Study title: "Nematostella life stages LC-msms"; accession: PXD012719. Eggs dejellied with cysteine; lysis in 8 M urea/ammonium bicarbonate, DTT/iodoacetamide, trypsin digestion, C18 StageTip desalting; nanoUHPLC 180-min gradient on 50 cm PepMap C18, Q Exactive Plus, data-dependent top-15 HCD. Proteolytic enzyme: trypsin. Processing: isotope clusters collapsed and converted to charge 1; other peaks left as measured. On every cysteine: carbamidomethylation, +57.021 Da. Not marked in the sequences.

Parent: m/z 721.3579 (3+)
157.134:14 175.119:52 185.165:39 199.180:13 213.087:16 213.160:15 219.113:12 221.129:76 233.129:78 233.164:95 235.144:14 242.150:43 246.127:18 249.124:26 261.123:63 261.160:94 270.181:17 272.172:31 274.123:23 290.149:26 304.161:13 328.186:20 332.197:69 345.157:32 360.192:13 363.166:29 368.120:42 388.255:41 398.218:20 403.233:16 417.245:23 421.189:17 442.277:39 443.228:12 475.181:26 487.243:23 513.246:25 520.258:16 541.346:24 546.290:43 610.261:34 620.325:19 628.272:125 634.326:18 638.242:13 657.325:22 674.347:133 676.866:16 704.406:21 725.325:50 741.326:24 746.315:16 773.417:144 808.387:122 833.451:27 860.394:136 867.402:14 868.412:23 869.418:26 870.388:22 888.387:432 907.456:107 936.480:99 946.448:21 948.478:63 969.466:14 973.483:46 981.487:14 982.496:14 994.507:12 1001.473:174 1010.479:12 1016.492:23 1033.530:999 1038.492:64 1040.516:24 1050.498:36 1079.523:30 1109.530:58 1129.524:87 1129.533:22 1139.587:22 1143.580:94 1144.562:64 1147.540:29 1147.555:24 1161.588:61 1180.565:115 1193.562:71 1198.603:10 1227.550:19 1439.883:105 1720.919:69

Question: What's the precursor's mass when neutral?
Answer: The neutral mass is 2161.052 Da, from (m/z − 1.00728) × 3.

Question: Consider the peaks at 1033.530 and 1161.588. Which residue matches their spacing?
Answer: A difference of 128.058 is observed; it matches glutamine (Q), residue mass 128.059.

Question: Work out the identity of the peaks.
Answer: 175.119 -> y1 +R | 304.161 -> y2 +E | 417.245 -> y3 +I | 546.290 -> y4 +E | 674.347 -> y5 +Q | 773.417 -> y6 +V | 936.480 -> y7 +Y | 1033.530 -> y8 +P | 1161.588 -> y9 +Q | 261.160 -> b2 +FL | 398.218 -> b3 +H | 513.246 -> b4 +D | 628.272 -> b5 +D | 725.325 -> b6 +P | 363.166 -> b6²⁺ | 888.387 -> b7 +Y | 1001.473 -> b8 +I | 1129.533 -> b9 +Q | 657.325 -> y5-NH3 | 1143.580 -> y9-H2O | 1144.562 -> y9-NH3 | 610.261 -> b5-H2O | 233.164 -> a2 | 860.394 -> a7 | 973.483 -> a8 | 213.087 -> internal DP | 233.129 -> internal PY-CO | 242.150 -> internal IQ | 261.123 -> internal PY | 360.192 -> internal PYV | 368.120 -> internal HDD

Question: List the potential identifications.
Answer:
1. FLHDDPYIQPYVQEIER (near certain, 99%)

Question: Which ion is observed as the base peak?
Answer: m/z 1033.530 is labelled y8, which refers to the last 8 residues (PYVQEIER), charge 1+.